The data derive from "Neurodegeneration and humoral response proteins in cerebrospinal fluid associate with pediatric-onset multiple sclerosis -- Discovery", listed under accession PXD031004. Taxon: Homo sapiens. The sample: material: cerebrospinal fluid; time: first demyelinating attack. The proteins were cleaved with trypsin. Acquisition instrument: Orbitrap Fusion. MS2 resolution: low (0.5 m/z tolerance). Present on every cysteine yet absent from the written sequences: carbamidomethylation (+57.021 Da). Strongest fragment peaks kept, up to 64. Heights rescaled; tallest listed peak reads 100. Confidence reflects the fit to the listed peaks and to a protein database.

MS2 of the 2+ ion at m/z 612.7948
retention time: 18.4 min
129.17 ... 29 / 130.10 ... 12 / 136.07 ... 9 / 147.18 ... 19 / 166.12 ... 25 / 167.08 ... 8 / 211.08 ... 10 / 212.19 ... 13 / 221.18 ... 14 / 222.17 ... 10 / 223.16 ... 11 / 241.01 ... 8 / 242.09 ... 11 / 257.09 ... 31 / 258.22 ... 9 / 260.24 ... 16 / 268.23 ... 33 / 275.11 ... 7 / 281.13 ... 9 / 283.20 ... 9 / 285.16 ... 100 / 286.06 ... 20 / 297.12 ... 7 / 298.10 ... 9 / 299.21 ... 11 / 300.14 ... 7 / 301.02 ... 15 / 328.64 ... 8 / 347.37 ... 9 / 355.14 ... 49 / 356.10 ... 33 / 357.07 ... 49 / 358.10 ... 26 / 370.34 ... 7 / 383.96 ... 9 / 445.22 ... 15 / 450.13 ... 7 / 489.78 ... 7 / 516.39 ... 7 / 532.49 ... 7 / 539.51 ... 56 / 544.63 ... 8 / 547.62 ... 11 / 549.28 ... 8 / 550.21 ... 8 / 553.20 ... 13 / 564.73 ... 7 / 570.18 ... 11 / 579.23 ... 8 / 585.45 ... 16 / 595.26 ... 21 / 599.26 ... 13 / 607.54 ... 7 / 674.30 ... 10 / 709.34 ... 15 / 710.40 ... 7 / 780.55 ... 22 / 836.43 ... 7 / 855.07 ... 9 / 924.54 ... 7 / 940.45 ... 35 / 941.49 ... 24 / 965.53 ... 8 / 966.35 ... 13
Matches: {"FHCATGYQLK": "99%"}
PTMs: only the fixed ones
Calculated monoisotopic mass: 1223.5757 Da
Bonds covered: 7 of 9
From protein: Seizure protein 6 homolog (SEZ6, Q53EL9)
Residues: 381-390
Observed mass: 1223.575 Da
Order taken from the database: T5-G6, Y7-Q8
Assignments: 285.16 b2 | 539.51 y9++ | 355.14 y6++ | 940.45 y8 | 257.09 a2 | 129.17 y1-H2O | 941.49 y8 isotope | 780.55 y7 | 147.18 y1 | 260.24 y2 | 445.22 b3 | 709.34 y6 | 599.26 b5-H2O | 674.30 b6 | 136.07 immonium Y | 965.53 b8 | 516.39 b4 | 710.40 y6 isotope | 370.34 y3-H2O